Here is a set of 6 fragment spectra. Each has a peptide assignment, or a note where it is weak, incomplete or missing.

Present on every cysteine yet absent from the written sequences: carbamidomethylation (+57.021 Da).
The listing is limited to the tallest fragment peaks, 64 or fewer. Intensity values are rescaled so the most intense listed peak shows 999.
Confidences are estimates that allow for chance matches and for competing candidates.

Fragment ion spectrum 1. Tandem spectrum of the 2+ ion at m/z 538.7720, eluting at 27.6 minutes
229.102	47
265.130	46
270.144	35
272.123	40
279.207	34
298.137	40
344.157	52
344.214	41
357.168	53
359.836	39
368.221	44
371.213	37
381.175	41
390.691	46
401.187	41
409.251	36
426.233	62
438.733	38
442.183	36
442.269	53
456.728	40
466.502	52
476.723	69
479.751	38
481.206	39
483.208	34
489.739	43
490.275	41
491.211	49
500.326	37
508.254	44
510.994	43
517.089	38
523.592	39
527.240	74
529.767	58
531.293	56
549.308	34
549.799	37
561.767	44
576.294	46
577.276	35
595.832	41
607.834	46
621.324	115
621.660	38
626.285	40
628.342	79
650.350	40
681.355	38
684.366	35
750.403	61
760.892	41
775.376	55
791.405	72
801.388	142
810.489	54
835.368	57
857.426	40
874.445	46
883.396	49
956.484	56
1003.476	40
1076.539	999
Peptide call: none found
Observed mass: 1075.529 Da

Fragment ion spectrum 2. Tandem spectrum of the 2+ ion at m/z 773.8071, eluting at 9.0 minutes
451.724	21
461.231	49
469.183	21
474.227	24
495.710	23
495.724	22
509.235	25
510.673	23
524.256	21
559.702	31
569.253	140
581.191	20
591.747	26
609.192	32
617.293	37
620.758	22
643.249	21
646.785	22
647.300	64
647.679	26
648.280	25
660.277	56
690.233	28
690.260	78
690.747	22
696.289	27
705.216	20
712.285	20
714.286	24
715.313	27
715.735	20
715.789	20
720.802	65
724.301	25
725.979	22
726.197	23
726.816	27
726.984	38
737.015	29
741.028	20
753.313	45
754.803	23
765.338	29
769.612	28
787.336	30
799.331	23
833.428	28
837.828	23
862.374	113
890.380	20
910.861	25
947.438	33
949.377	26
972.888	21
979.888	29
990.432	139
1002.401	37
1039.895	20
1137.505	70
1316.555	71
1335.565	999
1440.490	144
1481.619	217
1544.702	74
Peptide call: unassigned
Observed mass: 1545.600 Da

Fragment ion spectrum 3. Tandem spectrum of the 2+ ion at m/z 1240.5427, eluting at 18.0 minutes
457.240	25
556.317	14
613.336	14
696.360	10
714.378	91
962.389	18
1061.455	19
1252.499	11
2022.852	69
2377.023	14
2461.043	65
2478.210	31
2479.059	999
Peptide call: no peptide assigned
Observed mass: 2479.071 Da

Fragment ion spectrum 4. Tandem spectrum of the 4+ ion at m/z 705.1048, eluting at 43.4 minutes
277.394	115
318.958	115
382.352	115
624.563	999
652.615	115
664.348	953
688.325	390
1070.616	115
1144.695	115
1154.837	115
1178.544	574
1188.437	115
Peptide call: no peptide assigned
Observed mass: 2816.390 Da

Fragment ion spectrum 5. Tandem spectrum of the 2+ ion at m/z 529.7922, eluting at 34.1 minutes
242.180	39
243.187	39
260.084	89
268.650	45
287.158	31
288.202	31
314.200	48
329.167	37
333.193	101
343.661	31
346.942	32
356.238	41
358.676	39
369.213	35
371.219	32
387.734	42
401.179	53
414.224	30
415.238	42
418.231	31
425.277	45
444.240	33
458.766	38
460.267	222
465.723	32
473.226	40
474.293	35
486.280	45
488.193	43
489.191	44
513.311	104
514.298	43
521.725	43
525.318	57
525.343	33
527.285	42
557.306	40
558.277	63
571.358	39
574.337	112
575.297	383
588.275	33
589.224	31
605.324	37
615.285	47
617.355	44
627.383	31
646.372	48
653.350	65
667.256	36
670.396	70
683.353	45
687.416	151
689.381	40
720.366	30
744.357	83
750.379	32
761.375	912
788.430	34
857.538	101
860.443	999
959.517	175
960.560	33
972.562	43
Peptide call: VVVWDWVR, fairly confident, 95%
Modifications: none
Precursor mass error: -1.0 ppm
Explained intensity: 51%
Taxon: Mus musculus
Observed mass: 1057.570 Da
Fragment assignments:
  860.443 y(6)
  761.375 y(5)
  575.297 y(4)
  460.267 y(3)
  959.517 y(7)
  744.357 y(5)-NH3
  488.193 int WDW

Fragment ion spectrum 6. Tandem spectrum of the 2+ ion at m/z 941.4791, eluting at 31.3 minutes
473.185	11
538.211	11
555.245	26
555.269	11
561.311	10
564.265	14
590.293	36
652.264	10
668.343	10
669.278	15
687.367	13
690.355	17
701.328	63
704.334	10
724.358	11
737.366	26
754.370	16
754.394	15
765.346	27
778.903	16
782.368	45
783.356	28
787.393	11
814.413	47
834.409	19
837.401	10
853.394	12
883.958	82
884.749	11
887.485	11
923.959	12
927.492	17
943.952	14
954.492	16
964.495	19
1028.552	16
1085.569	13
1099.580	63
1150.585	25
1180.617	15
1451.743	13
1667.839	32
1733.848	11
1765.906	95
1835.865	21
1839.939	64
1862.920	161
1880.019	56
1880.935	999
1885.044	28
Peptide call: GLGGFGSRSVINFGSSSPR, tentative, 60%
Observed mass: 1880.944 Da
Fragment assignments:
  590.293 y(6)
  737.366 y(7)
  1150.585 y(11)
  964.495 y(9)

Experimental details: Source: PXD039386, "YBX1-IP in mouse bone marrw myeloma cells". Biological source: Mus musculus. Proteins interacting with YBX1 were immunoprecipitated from total lysate of mouse bone marrow myeloma cells using a YBX1 antibody and identified by mass spectrometry. Proteins were digested with trypsin. Tandem mass spectra were obtained on Q Exactive HF by means of CID fragmentation.